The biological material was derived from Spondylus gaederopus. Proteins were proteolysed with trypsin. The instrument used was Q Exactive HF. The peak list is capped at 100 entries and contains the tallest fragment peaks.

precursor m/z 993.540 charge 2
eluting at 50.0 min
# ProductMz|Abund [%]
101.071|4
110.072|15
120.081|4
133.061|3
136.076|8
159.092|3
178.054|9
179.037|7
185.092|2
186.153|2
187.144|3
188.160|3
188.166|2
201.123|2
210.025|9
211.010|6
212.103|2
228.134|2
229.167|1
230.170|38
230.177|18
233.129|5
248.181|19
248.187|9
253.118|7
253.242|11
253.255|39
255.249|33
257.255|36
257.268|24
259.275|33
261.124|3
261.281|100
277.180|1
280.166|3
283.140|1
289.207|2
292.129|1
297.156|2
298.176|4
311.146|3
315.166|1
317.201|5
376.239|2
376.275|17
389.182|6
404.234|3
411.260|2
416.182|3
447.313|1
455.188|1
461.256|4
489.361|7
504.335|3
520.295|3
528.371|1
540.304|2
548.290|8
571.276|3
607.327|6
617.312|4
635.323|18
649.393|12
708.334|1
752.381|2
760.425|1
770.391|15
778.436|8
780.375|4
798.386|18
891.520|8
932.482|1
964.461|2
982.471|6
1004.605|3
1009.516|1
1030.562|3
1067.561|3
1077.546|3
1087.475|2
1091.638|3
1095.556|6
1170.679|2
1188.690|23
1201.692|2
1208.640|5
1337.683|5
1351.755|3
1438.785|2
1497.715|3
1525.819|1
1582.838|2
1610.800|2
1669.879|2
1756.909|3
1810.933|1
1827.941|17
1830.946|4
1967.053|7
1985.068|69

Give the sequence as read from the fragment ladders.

With a charge of 2+, the precursor at m/z 993.540 amounts to 1985.065 Da as a neutral molecule.

From the C-terminus, the y series, with water plus one proton (19.018) as its origin:
y1 376.275: +357.257 = K(+229.16)
y2 489.361: +113.086 = L/I
y3 649.393: +160.032 = C(+57.02)
y4 778.436: +129.043 = a mass that would fit E
y5 891.520: +113.084 = L/I
y6 1004.605: +113.085 = L/I
y7 1091.638: +87.033 = S
y8 1188.690: +97.052 = P
y9 1351.755: +163.065 = Y
y10 1438.785: +87.030 = S
y11 1525.819: +87.034 = S
y12 1582.838: +57.019 = G
y13 1669.879: +87.041 = S
From the final y ion to the whole peptide (MH+): 316.19 = S with the terminal +229.16

b series from the N-terminal end, starting value H+ (1.007):
b1 317.201: +316.194 = S with the terminal +229.16
b2 404.234: +87.033 = S
b3 461.256: +57.022 = G
b4 548.290: +87.034 = S
b5 635.323: +87.033 = S
b6 798.386: +163.063 = Y
b8 982.471: +184.085 = a gap that could be P + S
b9 1095.556: +113.085 = L/I
b10 1208.640: +113.084 = L/I
b11 1337.683: +129.043 = a mass that would fit E
b12 1497.715: +160.032 = C(+57.02)
b13 1610.800: +113.085 = L/I
Step from the final b ion to the whole peptide (MH+ - H2O): 357.26 = K(+229.16)

Partial sequence: (+229.16)-SSGSSYPSLL[gap 129.043]C(+57.02)LK(+229.16). I and L are not distinguished.

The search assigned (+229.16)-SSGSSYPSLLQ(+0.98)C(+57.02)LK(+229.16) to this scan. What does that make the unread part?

The gap of 129.043 is Q(+0.98), calculated 129.043.
The whole peptide comes to 1985.055 Da, against 1985.065 measured.

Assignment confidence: confident, 99%
Ion assignments: 230.170 (cleaved tag) | 1188.690 (y8) | 635.323 (b5) | 798.386 (b6) | 376.275 (y1) | 770.391 (a6) | 649.393 (y3) | 778.436 (y4) | 548.290 (b4) | 136.076 (immonium Y) | 891.520 (y5) | 489.361 (y2) | 1095.556 (b9) | 607.327 (a5) | 982.471 (b8) | 317.201 (b1) | 1208.640 (b10) | 1337.683 (b11) | 780.375 (b6-H2O) | 461.256 (b3) | 298.176 (internal-PSL) | 617.312 (b5-H2O) | 1351.755 (y9) | 404.234 (b2) | 520.295 (a4) | 1067.561 (a9) | 1004.605 (y6) | 1077.546 (b9-H2O) | 1091.638 (y7) | 280.166 (internal-PSL-H2O) | 1497.715 (b12) | 964.461 (b8-H2O) | 289.207 (a1) | 1610.800 (b13) | 1438.785 (y10) | 1669.879 (y13) | 540.304 (internal-PSLLQ(+0.98)) | 1582.838 (y12) | 411.260 (internal-PSLL) | 1170.679 (y8-H2O) | 376.239 (a2) | 1525.819 (y11) | 760.425 (y4-H2O)